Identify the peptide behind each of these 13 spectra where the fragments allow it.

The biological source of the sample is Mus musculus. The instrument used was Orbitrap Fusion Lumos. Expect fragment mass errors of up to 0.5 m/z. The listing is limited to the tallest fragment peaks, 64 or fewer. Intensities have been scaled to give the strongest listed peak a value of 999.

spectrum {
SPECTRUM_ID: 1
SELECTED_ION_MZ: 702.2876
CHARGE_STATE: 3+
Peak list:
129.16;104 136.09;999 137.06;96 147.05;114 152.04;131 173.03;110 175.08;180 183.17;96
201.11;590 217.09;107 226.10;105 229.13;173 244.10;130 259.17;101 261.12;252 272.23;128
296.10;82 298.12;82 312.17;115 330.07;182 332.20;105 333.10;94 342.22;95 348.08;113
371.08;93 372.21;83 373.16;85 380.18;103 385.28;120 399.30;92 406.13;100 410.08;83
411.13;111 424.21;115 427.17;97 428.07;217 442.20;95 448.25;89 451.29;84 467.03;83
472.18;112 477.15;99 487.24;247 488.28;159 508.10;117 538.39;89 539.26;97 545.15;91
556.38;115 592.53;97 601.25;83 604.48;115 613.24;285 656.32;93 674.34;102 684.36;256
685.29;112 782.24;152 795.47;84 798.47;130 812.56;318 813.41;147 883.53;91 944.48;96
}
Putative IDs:
* DLSSLEAMSEMEAGS[+79.9663]PENK: almost certain, 99%
Formula: C81H134N21O38PS2
Species: Mus musculus
Peaks accounted for:
m/z 147.05: y1
m/z 261.12: y2
m/z 487.24: y4
m/z 782.24: y7
m/z 795.47: y14^2
m/z 229.13: b2
m/z 373.16: y3-NH3
m/z 613.24: y6-H3PO4
m/z 684.36: y7-H3PO4
m/z 298.12: b3-H2O
m/z 201.11: a2
m/z 244.10: y2-NH3 or y4^2
m/z 685.29: y7-H3PO4+i

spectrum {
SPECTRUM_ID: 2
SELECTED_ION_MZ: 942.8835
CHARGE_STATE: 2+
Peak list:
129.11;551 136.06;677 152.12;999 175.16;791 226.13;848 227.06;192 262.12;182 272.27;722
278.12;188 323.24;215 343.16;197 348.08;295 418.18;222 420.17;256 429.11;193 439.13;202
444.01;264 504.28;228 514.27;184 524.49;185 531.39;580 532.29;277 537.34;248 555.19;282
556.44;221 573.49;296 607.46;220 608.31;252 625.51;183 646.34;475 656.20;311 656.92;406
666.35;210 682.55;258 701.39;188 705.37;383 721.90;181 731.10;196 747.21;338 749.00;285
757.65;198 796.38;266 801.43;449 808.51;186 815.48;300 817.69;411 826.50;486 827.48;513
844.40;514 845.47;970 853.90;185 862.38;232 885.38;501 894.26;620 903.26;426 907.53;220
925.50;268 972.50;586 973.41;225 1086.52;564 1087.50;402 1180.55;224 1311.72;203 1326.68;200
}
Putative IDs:
* GTDDSPKNS[+79.9663]QEDLQDR: almost certain, 99%
Formula: C70H114N23O36P
Peaks accounted for:
m/z 175.16: y1
m/z 418.18: y3
m/z 531.39: y4
m/z 646.34: y5
m/z 903.26: y7
m/z 656.92: y10^2
m/z 705.37: y11^2
m/z 749.00: y12^2
m/z 573.49: b6
m/z 701.39: b7
m/z 815.48: b8
m/z 514.27: y4-NH3
m/z 972.50: y8-H3PO4
m/z 1086.52: y9-H3PO4
m/z 1311.72: y11-H3PO4
m/z 555.19: b6-H2O
m/z 894.26: prec-H3PO4^2
m/z 532.29: y4+i
m/z 973.41: y8-H3PO4+i
m/z 1087.50: y9-H3PO4+i

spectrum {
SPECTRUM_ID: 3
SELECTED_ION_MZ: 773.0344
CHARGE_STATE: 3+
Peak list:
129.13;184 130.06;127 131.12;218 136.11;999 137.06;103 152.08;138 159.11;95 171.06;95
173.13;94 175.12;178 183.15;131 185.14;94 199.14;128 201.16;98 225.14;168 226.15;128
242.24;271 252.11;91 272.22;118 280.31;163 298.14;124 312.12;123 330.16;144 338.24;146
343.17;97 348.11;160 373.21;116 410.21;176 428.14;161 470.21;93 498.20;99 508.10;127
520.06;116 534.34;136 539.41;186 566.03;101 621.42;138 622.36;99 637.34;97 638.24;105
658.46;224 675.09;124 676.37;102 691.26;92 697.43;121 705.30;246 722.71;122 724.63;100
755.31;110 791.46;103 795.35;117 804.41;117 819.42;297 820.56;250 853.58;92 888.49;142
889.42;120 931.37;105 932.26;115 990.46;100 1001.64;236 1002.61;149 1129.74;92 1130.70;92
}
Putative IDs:
* LQTGDPTS[+79.9663]PIKLS[+79.9663]PTSPVYR: more likely than not, 75%
* LQTGDPT[+79.9663]SPIKLS[+79.9663]PTSPVYR: less likely, 20%
Species: Mus musculus
Peaks accounted for (best match):
m/z 175.12: y1
m/z 338.24: y2
m/z 534.34: y4
m/z 621.42: y5
m/z 819.42: y7
m/z 853.58: y14^2
m/z 242.24: b2
m/z 343.17: b3
m/z 990.46: b18^2
m/z 888.49: y8-H3PO4
m/z 1001.64: y9-H3PO4
m/z 804.41: y14-H3PO4^2
m/z 225.14: b2-NH3
m/z 410.21: y10^3 or y7^2
m/z 136.11: immonium Y
m/z 1002.61: y9-H3PO4+i

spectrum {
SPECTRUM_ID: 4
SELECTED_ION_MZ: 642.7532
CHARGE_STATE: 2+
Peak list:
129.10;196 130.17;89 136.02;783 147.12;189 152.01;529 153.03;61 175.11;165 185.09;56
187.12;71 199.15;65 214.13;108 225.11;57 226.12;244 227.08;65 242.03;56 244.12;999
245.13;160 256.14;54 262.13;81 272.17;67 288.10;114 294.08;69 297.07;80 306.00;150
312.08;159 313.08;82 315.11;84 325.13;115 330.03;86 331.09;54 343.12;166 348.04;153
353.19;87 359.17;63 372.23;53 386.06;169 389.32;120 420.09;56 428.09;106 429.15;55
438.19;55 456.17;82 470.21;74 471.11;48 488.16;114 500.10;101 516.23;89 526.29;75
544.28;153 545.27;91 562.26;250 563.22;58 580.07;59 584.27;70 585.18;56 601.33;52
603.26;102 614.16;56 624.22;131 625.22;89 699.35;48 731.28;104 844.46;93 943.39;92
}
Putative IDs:
* S[+79.9663]GSELQDEDPK: more likely than not, 75%
* SGS[+79.9663]ELQDEDPK: less likely, 25%
Species: Mus musculus
Peaks accounted for (best match):
m/z 147.12: y1
m/z 244.12: y2
m/z 359.17: y3
m/z 488.16: y4
m/z 603.26: y5
m/z 731.28: y6
m/z 844.46: y7
m/z 225.11: b2
m/z 312.08: b3
m/z 129.10: y1-H2O
m/z 226.12: y2-H2O
m/z 470.21: y4-H2O
m/z 214.13: b3-H3PO4
m/z 294.08: b3-H2O
m/z 343.12: b4-H3PO4
m/z 456.17: b5-H3PO4
m/z 584.27: b6-H3PO4
m/z 699.35: b7-H3PO4
m/z 943.39: b9-H3PO4

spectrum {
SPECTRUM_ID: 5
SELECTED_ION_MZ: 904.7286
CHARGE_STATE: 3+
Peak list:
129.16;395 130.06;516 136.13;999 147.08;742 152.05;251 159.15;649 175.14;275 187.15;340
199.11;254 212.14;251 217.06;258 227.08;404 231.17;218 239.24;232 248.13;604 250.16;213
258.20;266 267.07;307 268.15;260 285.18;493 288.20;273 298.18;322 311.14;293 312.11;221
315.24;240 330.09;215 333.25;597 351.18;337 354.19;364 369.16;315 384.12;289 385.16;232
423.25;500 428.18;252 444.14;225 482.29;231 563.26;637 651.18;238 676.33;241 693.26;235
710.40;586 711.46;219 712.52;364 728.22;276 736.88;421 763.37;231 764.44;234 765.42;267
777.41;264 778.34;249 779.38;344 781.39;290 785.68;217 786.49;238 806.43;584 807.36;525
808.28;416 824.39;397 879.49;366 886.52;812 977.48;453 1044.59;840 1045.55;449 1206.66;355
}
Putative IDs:
* RQS[+79.9663]S[+79.9663]TADAPEAQHEPGITITEWK: about even, 55%
* RQS[+79.9663]ST[+79.9663]ADAPEAQHEPGITITEWK: less likely, 35%
* RQSS[+79.9663]T[+79.9663]ADAPEAQHEPGITITEWK: less likely, 10%
Species: Mus musculus
Peaks accounted for (best match):
m/z 147.08: y1
m/z 333.25: y2
m/z 563.26: y4
m/z 676.33: y5
m/z 777.41: y6
m/z 1044.59: y9
m/z 285.18: b2
m/z 227.08: b3^2
m/z 315.24: y2-H2O
m/z 354.19: b3-H3PO4
m/z 129.16: a1 or y1-H2O
m/z 159.15: immonium W
m/z 1045.55: y9+i

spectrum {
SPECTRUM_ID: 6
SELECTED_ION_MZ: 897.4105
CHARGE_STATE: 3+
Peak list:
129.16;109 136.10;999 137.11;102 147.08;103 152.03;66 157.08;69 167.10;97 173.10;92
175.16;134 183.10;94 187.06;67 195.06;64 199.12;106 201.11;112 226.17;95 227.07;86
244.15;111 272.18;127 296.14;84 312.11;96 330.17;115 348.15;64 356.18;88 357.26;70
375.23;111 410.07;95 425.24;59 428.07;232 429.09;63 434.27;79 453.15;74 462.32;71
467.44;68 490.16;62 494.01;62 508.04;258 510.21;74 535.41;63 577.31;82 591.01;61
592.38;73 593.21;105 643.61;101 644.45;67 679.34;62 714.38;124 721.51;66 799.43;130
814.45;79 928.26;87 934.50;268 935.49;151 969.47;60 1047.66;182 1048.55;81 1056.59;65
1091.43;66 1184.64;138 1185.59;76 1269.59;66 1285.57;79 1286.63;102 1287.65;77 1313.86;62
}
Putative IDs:
* EALS[+79.9663]PEEVQSVQEHLGYHSDSLR: almost certain, 98%
Formula: C111H173N32O44P
Species: Mus musculus
Peaks accounted for:
m/z 175.16: y1
m/z 375.23: y3
m/z 490.16: y4
m/z 577.31: y5
m/z 714.38: y6
m/z 934.50: y8
m/z 1047.66: y9
m/z 1184.64: y10
m/z 721.51: y12^2
m/z 814.45: y14^2
m/z 928.26: y16^2
m/z 201.11: b2
m/z 157.08: y1-H2O
m/z 183.10: b2-H2O
m/z 296.14: b3-H2O
m/z 173.10: a2
m/z 679.34: a6
m/z 136.10: immonium Y
m/z 1048.55: y9+i
m/z 1185.59: y10+i

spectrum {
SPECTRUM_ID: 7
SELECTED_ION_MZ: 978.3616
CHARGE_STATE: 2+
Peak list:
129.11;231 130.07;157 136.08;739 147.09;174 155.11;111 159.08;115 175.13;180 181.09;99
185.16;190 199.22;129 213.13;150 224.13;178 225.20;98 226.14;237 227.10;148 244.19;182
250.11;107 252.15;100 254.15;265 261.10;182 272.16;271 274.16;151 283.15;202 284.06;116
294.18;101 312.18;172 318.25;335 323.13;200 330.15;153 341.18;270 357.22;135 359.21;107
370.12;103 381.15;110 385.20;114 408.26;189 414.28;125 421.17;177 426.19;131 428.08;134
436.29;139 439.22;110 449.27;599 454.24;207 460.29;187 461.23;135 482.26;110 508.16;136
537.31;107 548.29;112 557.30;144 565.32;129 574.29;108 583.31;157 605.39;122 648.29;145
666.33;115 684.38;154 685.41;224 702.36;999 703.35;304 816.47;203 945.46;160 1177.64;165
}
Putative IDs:
* S[+79.9663]DSS[+79.9663]LETMENPGVMGNK: about even, 40%
* SDS[+79.9663]S[+79.9663]LETMENPGVMGNK: less likely, 35%
* SDS[+79.9663]SLET[+79.9663]MENPGVMGNK: less likely, 5%
* S[+79.9663]DS[+79.9663]SLETMENPGVMGNK: less likely, 5%
Species: Mus musculus
Peaks accounted for (best match):
m/z 147.09: y1
m/z 261.10: y2
m/z 318.25: y3
m/z 449.27: y4
m/z 548.29: y5
m/z 605.39: y6
m/z 702.36: y7
m/z 816.47: y8
m/z 945.46: y9
m/z 1177.64: y11
m/z 283.15: b2
m/z 370.12: b3
m/z 129.11: y1-H2O
m/z 244.19: y2-NH3
m/z 684.38: y7-H2O
m/z 685.41: y7-NH3
m/z 185.16: b2-H3PO4
m/z 272.16: b3-H3PO4
m/z 439.22: b4-H3PO4
m/z 703.35: y7+i

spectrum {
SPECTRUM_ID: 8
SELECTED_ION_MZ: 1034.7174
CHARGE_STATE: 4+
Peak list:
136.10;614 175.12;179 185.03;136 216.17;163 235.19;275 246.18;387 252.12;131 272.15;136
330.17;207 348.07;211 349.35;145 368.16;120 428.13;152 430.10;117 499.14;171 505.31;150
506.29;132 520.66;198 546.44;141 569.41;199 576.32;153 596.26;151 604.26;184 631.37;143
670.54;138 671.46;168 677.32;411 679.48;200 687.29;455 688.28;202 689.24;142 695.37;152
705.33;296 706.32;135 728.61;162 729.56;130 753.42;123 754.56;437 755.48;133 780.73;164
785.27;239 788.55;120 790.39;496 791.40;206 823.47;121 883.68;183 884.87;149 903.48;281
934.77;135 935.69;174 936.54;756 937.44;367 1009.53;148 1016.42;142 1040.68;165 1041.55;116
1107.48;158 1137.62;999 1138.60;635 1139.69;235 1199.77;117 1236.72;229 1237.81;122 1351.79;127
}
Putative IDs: no reliable match

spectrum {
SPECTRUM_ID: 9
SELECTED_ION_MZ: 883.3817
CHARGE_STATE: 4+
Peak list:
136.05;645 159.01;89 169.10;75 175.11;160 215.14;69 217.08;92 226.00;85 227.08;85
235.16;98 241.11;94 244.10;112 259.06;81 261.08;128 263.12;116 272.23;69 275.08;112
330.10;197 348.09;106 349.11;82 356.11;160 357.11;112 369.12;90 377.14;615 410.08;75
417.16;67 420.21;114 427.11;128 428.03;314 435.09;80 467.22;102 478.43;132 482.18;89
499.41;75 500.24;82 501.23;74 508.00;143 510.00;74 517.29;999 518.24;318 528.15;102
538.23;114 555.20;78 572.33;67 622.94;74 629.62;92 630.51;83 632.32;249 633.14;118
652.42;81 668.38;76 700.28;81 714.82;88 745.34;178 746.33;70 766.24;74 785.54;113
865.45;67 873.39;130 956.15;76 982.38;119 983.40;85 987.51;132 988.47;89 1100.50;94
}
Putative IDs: no peptide assigned

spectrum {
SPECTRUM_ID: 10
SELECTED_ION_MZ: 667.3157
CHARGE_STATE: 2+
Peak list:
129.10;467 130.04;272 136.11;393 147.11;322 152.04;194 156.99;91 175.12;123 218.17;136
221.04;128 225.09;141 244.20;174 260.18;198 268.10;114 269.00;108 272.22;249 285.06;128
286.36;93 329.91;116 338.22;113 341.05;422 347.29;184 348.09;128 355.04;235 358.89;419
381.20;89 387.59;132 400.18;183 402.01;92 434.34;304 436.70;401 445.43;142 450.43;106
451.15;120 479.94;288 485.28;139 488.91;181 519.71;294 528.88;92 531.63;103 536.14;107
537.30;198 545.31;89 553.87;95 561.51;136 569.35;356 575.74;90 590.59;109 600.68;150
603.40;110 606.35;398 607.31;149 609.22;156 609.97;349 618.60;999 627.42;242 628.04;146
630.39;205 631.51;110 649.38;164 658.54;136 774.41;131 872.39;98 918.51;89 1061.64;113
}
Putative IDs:
* NERHS[+79.9663]PVSSLK: almost certain, 99%
Formula: C52H89N18O21P
Species: Mus musculus
Peaks accounted for:
m/z 147.11: y1
m/z 260.18: y2
m/z 347.29: y3
m/z 434.34: y4
m/z 630.39: y6
m/z 244.20: b2
m/z 400.18: b3
m/z 537.30: b4
m/z 129.10: y1-H2O
m/z 561.51: y10-H3PO4^2
m/z 606.35: b5-H3PO4
m/z 445.43: b8-H3PO4^2
m/z 488.91: b9-H3PO4^2
m/z 872.39: a7
m/z 618.60: prec-H3PO4^2
m/z 658.54: prec-H2O^2
m/z 607.31: b5-H3PO4+i
m/z 631.51: y6+i

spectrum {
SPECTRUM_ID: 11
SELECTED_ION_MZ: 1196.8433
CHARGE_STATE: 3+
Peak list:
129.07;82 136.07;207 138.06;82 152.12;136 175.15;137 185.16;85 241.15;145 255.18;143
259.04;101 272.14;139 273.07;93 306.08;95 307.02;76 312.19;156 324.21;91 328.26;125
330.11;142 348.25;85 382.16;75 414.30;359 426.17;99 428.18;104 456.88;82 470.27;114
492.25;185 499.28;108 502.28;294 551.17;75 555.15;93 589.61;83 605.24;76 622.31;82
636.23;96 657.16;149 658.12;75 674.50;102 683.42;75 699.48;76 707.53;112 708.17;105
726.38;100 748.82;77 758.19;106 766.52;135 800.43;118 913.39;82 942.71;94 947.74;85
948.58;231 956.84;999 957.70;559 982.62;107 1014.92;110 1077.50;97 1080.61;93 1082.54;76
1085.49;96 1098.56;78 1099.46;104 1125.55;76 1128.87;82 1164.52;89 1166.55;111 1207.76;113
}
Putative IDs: none found

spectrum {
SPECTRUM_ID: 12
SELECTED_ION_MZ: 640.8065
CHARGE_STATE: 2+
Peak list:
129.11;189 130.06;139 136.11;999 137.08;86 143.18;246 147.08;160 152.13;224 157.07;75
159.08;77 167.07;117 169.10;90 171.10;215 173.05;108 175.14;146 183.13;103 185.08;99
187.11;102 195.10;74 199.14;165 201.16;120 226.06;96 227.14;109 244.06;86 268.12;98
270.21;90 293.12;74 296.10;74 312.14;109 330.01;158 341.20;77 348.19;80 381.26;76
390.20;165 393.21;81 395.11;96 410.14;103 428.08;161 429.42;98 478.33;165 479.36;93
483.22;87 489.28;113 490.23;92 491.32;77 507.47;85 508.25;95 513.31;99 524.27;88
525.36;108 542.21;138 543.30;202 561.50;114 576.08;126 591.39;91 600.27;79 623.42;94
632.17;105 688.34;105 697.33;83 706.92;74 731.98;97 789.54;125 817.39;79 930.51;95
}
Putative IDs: not identified

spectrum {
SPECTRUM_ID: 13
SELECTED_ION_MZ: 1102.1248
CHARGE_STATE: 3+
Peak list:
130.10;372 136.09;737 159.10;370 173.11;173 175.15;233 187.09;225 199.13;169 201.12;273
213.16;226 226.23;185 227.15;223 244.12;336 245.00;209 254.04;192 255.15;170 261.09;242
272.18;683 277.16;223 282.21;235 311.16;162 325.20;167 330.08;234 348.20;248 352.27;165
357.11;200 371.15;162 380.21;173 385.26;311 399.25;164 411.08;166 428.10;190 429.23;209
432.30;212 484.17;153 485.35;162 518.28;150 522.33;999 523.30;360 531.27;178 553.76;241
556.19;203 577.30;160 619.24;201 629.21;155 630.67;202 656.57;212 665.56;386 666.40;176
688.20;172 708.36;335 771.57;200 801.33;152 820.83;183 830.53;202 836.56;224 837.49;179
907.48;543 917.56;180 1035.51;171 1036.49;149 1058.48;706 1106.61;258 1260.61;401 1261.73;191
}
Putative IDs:
* GGEATWS[+79.9663]GSEFEISFPDS[+79.9663]PGAQAQADHLPR: less likely, 35%
* GGEATWSGS[+79.9663]EFEISFPDS[+79.9663]PGAQAQADHLPR: less likely, 25%
* GGEATWSGSEFEIS[+79.9663]FPDS[+79.9663]PGAQAQADHLPR: less likely, 20%
* GGEAT[+79.9663]WSGSEFEISFPDS[+79.9663]PGAQAQADHLPR: less likely, 15%
Species: Mus musculus
Peaks accounted for (best match):
m/z 175.15: y1
m/z 272.18: y2
m/z 385.26: y3
m/z 522.33: y4
m/z 708.36: y6
m/z 836.56: y7
m/z 907.48: y8
m/z 1035.51: y9
m/z 518.28: y9^2
m/z 1106.61: y10
m/z 553.76: y10^2
m/z 1260.61: y12
m/z 820.83: y15^2
m/z 1058.48: y19^2
m/z 244.12: b3
m/z 665.56: y13-H3PO4^2
m/z 771.57: y15-H3PO4^2
m/z 159.10: immonium W
m/z 523.30: y4+i
m/z 1261.73: y12+i